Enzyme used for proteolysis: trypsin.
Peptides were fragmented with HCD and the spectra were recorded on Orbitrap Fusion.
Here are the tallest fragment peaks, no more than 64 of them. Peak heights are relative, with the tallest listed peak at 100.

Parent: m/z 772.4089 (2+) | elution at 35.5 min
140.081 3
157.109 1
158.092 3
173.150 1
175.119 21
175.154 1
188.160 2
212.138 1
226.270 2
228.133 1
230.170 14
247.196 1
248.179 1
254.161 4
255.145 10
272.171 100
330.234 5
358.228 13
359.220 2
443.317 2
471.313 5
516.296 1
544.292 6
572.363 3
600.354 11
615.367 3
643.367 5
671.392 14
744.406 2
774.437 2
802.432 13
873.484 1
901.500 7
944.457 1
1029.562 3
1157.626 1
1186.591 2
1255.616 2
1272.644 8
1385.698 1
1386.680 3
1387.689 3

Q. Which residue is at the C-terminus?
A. Arginine (R).

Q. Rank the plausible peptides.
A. [+229.1629]-QLEAMVQQDPR (confidence 99%)

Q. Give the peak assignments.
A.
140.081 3 ?
157.109 1 y(1)-H2O
158.092 3 y(1)-NH3
173.150 1 ?
175.119 21 y(1)
175.154 1 ?
188.160 2 ?
212.138 1 ?
226.270 2 ?
228.133 1 internal VQ
230.170 14 cleaved tag
247.196 1 ?
248.179 1 ?
254.161 4 y(2)-H2O
255.145 10 y(2)-NH3
272.171 100 y(2)
330.234 5 a(1)
358.228 13 b(1)
359.220 2 ?
443.317 2 a(2)
471.313 5 b(2)
516.296 1 ?
544.292 6 ?
572.363 3 a(3)
600.354 11 b(3)
615.367 3 ?
643.367 5 ?
671.392 14 b(4)
744.406 2 ?
774.437 2 a(5)
802.432 13 b(5)
873.484 1 ?
901.500 7 b(6)
944.457 1 y(8)
1029.562 3 b(7)
1157.626 1 b(8)
1186.591 2 y(10)
1255.616 2 b(9)-NH3
1272.644 8 b(9)
1385.698 1 ?
1386.680 3 ?
1387.689 3 ?

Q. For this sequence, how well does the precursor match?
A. That is an error of +0.3 ppm, since the calculated m/z is 772.4086.